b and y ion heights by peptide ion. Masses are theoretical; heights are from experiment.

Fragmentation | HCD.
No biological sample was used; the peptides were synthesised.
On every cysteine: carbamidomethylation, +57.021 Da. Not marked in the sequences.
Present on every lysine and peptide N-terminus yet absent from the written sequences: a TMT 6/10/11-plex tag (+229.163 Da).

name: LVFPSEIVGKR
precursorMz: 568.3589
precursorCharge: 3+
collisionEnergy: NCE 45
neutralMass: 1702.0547
mz_values: [175.119, 343.254, 344.737, 401.279, 442.323, 465.800, 532.377, 589.391, 631.377, 680.911, 688.467, 773.476, 902.518, 1017.625, 1114.678, 1261.747]
intensity_values: [410, 949, 40, 250, 999, 50, 90, 969, 290, 70, 50, 280, 290, 120, 360, 80]
assignment: ["y1", "b1", "y4^2", "y5^2", "b2", "y6^2", "y2", "b3", "y9^2", "y10^2", "y4", "b5", "b6", "y7", "y8", "y9"]

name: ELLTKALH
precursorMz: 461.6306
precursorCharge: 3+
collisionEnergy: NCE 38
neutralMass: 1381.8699
mz_values: [156.077, 269.161, 340.198, 359.213, 472.297, 522.347, 557.865, 585.381, 614.407, 686.429, 697.456, 798.503, 1043.687]
intensity_values: [999, 70, 20, 140, 230, 839, 879, 120, 260, 30, 10, 10, 10]
assignment: ["y1", "y2", "y3", "b1", "b2", "b5^2", "b6^2", "b3", "b7^2", "b4", "y4", "y5", "b5"]

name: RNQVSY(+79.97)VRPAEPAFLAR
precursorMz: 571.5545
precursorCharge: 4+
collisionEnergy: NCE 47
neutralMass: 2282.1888
mz_values: [175.119, 193.639, 246.156, 250.661, 314.690, 359.240, 364.224, 386.271, 407.740, 438.229, 494.259, 500.314, 506.309, 529.255, 537.273, 564.320, 569.624, 577.346, 578.789, 593.303, 613.854, 628.373, 656.840, 674.398, 735.369, 778.885, 803.441, 805.406, 814.473, 828.419, 874.478, 889.451, 971.531]
intensity_values: [999, 150, 130, 140, 160, 160, 130, 100, 280, 70, 60, 310, 290, 240, 170, 30, 160, 350, 90, 40, 40, 40, 30, 709, 80, 120, 90, 110, 60, 40, 80, 60, 360]
assignment: ["y1", "b1^2", "y2", "b2^2", "b3^2", "y3", "b4^2", "b1", "b5^2", "b8^3", "b10^3", "b2", "y4", "b6^2", "b11^3", "y10^2", "b12^3", "y5", "b7^2", "b13^3", "y11^2", "b3", "b8^2", "y6", "y12^2", "y13^2", "y7", "b11^2", "b5", "y14^2", "y8", "b13^2", "y9"]

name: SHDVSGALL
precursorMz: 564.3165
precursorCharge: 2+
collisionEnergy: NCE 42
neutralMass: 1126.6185
mz_values: [132.102, 245.186, 317.202, 334.682, 378.198, 406.709, 442.227, 454.261, 569.288, 668.357, 755.389, 811.431, 812.410, 883.447]
intensity_values: [76, 126, 101, 392, 265, 999, 101, 240, 885, 139, 76, 13, 291, 177]
assignment: ["y1", "y2", "b1", "b4^2", "b5^2", "b6^2", "b7^2", "b2", "b3", "b4", "b5", "y8", "b6", "b7"]

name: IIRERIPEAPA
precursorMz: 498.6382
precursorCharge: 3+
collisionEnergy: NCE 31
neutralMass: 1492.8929
mz_values: [187.108, 258.145, 306.723, 343.254, 371.245, 449.295, 456.338, 484.240, 505.837, 554.364, 576.330, 618.885, 654.404, 741.482, 753.425, 882.468]
intensity_values: [999, 90, 40, 30, 30, 110, 20, 50, 40, 20, 20, 809, 430, 20, 30, 40]
assignment: ["y2", "y3", "b3^2", "b1", "b4^2", "b5^2", "b2", "y5", "b6^2", "b7^2", "y10^2", "b8^2", "b9^2", "b4", "y7", "y8"]

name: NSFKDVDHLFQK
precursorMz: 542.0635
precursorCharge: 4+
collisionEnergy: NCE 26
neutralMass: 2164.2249
mz_values: [252.671, 326.205, 376.276, 382.747, 451.276, 467.922, 504.334, 505.617, 508.790, 525.803, 554.640, 558.324, 575.337, 597.326, 632.851, 651.403, 701.380, 757.922, 764.487]
intensity_values: [20, 90, 210, 80, 110, 999, 579, 859, 20, 260, 360, 90, 50, 140, 709, 899, 829, 80, 90]
assignment: ["y2^2", "y3^2", "y1", "y4^2", "y5^2", "b8^3", "y2", "b9^3", "y6^2", "b5^2", "b10^3", "y7^2", "b6^2", "b11^3", "b7^2", "y3", "b8^2", "b9^2", "y4"]